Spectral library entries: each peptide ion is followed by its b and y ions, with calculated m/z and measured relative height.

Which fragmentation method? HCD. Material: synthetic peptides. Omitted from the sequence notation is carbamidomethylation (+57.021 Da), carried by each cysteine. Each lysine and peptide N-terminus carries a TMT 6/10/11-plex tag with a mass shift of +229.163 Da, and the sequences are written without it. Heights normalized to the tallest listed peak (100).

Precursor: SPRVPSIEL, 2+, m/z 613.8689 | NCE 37
132.102 12 y1
261.145 7 y2
317.202 32 b1
335.216 8 b4 2+
374.229 2 y3
383.742 4 b5 2+
483.800 20 b7 2+
548.322 100 b8 2+
558.313 16 y5
570.356 8 b3
657.382 3 y6
669.424 4 b4
853.509 6 b6
910.536 24 y8
966.593 5 b7
1095.636 3 b8

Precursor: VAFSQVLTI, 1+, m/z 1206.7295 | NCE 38
233.150 3 y2
329.239 84 b1
400.276 100 b2
547.344 57 b3
634.376 52 b4
762.435 83 b5
861.503 30 b6
974.587 8 b7
1075.635 2 b8

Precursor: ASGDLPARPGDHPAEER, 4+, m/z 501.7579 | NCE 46
175.119 39 y1
301.151 10 y5 2+
301.207 14 b1
304.162 45 y2
388.239 8 b2
433.204 16 y3
445.261 13 b3
499.285 6 b8 2+
504.241 62 y4
560.288 100 b4
576.322 1 b10 2+
601.294 38 y5
617.800 1 y11 2+
633.836 39 b11 2+
666.326 4 y12 2+
673.372 19 b5
702.365 2 b12 2+
738.353 12 y6
770.425 2 b6
841.462 3 b7
1007.454 5 y9

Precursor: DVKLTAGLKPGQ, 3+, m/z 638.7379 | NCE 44
147.076 34 y1
204.098 49 y2
301.151 62 y3
345.197 100 b1
401.265 28 b3 2+
444.266 28 b2
457.807 18 b4 2+
508.331 22 b5 2+
543.850 15 b6 2+
572.361 47 b7 2+
628.903 9 b8 2+
658.409 18 y4
735.974 2 y10 2+
771.493 4 y5
801.523 14 b3
807.531 1 b9 2+
828.514 7 y6
899.551 5 y7
914.608 8 b4
1000.599 5 y8
1015.655 7 b5
1086.692 5 b6
1143.714 13 b7
1256.798 5 b8

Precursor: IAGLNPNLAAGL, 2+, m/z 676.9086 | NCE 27
132.102 7 y1
189.123 20 y2
260.160 14 y3
331.198 16 y4
343.254 2 b1
414.291 2 b2
444.282 5 y5
584.397 16 b4
655.377 11 y7
698.440 100 b5
909.536 30 b7
1022.620 18 b8
1093.657 14 b9

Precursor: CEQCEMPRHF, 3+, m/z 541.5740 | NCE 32
166.086 10 y1
278.653 12 y4 2+
303.145 7 y2
344.173 10 y5 2+
390.201 16 b1
408.695 3 y6 2+
459.246 6 y3
488.710 9 y7 2+
519.243 30 b2
556.299 100 y4
647.302 42 b3
660.788 26 b8 2+
687.340 34 y5
729.318 17 b9 2+
807.333 15 b4
816.382 25 y6
936.375 27 b5
976.413 11 y7

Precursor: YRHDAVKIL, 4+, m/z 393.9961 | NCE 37
132.102 13 y1
245.186 5 y2
267.812 7 b4 3+
275.171 4 b2 2+
343.700 5 b3 2+
401.214 100 b4 2+
436.732 32 b5 2+
443.599 43 b7 3+
481.294 1 b8 3+
486.267 15 b6 2+
549.335 4 b2
602.444 4 y3
664.896 2 b7 2+
801.421 2 b4
971.526 3 b6

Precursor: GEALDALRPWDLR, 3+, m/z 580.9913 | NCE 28
175.119 2 y1
288.203 60 y2
513.796 11 y8 2+
528.306 4 b8 2+
686.362 2 y5
715.382 9 b5
727.385 100 b11 2+
727.891 60 y12 2+
783.927 2 b12 2+

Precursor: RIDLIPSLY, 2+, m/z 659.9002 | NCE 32
182.081 12 y1
295.165 18 y2
364.237 16 b4 2+
382.197 3 y3
386.271 2 b1
420.779 40 b5 2+
469.305 24 b6 2+
479.250 42 y4
512.821 68 b7 2+
569.363 41 b8 2+
592.334 4 y5
614.382 26 b3
727.466 38 b4
840.550 100 b5
1024.635 37 b7
1137.719 10 b8

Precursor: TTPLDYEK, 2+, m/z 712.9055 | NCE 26
331.218 50 b1
376.276 50 y1
432.266 50 b2
668.382 100 y3
757.429 100 b5

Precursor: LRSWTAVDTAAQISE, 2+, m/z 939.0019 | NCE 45
148.060 8 y1
235.092 14 y2
343.254 5 b1
499.355 5 b2
522.314 14 b7 2+
579.827 100 b8 2+
586.387 2 b3
630.351 20 b9 2+
665.869 9 b10 2+
701.388 3 b11 2+
873.514 3 b5
944.552 9 b6
1043.620 3 b7
1158.647 16 b8
1259.695 2 b9
1330.732 1 b10
1401.769 1 b11

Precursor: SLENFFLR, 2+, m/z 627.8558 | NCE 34
175.119 100 y1
317.202 20 b1
559.329 20 b3
673.372 20 b4
696.383 10 y5
820.440 30 b5
967.509 20 b6

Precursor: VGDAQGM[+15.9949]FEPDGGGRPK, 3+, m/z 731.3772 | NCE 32
329.239 8 b1
343.729 1 y4 2+
372.240 1 y5 2+
376.276 2 y1
386.260 2 b2
400.751 100 y6 2+
458.264 2 y7 2+
473.328 14 y2
501.287 30 b3
506.790 46 y8 2+
571.312 4 y9 2+
572.324 6 b4
644.846 4 y10 2+
700.383 9 b5
746.874 3 y12 2+
757.404 12 b6
800.494 9 y6
810.904 1 y13 2+
846.422 10 y14 2+
860.402 2 b15 2+
904.440 7 b7
915.521 3 y7
932.446 4 y16 2+
1012.574 21 y8
1051.508 2 b8
1141.616 2 y9
1180.551 6 b9
1288.685 2 y10
1392.630 6 b11